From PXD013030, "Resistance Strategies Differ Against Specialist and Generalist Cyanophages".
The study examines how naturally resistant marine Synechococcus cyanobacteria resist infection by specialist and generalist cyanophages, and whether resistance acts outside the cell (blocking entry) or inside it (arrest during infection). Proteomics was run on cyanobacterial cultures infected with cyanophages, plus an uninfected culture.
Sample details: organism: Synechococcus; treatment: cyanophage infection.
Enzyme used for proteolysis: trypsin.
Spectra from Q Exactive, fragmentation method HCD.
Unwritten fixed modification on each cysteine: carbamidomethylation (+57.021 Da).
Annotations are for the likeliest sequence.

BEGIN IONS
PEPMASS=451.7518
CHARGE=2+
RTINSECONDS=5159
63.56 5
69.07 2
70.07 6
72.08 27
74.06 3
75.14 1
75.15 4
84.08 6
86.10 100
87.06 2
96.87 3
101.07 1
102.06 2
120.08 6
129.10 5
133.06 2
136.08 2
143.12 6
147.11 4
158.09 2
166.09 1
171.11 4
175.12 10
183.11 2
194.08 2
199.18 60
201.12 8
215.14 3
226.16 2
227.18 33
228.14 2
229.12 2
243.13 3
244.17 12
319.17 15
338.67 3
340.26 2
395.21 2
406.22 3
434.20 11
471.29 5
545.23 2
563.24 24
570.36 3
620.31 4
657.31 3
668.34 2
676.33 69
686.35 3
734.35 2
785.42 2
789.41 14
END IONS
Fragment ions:
| m/z | ion |
|---|---|
| 175.12 | y(1) +R |
| 319.17 | y(3) +GS |
| 434.20 | y(4) +D |
| 563.24 | y(5) +E |
| 676.33 | y(6) +L |
| 338.67 | y(6)(2+) |
| 789.41 | y(7) +L |
| 395.21 | y(7)(2+) |
| 227.18 | b(2) +IL |
| 340.26 | b(3) +L |
| 158.09 | y(1)-NH3 |
| 545.23 | y(5)-H2O |
| 199.18 | a(2) |
| 215.14 | internal-LE-CO |
| 243.13 | internal-LE |
| 86.10 | imm L/I |
| 102.06 | imm E |
Top hit: ILLEDGSR
Est. probability: 99%
PTMs: none; Calculated mass: 901.4869 Da; Explained intensity: 71%; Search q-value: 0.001; Neutral mass: 901.489 Da
Looks chimeric with: GGQKVDTVVGAVPK (3+, m/z 452.26): y(1) 147.11, y(2) 244.17, y(5) 471.29, y(6) 570.36, b(7) 686.35, b(8) 785.42